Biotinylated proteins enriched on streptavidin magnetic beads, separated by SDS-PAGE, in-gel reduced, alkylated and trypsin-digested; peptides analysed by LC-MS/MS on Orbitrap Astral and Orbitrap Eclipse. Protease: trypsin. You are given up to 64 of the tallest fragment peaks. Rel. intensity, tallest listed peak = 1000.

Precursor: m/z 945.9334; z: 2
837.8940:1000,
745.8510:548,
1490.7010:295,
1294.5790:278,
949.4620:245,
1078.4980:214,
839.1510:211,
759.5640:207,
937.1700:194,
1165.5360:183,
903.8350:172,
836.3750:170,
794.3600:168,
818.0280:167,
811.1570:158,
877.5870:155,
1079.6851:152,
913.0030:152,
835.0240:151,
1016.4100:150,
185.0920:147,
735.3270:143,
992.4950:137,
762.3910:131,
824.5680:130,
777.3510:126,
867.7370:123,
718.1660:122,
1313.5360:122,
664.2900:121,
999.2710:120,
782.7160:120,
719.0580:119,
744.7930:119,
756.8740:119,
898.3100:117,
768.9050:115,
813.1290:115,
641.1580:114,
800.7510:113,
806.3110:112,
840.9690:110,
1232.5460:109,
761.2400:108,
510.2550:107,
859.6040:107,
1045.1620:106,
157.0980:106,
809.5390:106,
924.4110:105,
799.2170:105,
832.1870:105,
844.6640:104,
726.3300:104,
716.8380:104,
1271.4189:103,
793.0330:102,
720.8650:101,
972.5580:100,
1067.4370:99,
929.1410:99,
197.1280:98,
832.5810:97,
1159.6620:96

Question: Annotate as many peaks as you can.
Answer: 664.2900 -> y6, 735.3270 -> y7 +A, 836.3750 -> y8 +T, 949.4620 -> y9 +L, 1078.4980 -> y10 +E, 1165.5360 -> y11 +S, 1294.5790 -> y12 +E, 1490.7010 -> y14 +PV, 745.8510 -> y14++, 837.8940 -> y16++ +PS, 726.3300 -> b7, 510.2550 -> int(PSPVE)

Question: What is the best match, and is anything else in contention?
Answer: SEPSPVESELTAGESSER - 0.99

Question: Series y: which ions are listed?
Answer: y6, y7, y8, y9, y10, y11, y12, y14 and y16.

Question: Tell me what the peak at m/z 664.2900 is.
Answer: That peak, m/z 664.2900, is y6: the last 6 residues (GESSER), charge 1+.

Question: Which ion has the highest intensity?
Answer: What appears at m/z 837.8940 is y16++, namely the last 16 residues (PSPVESELTAGESSER), charge 2+.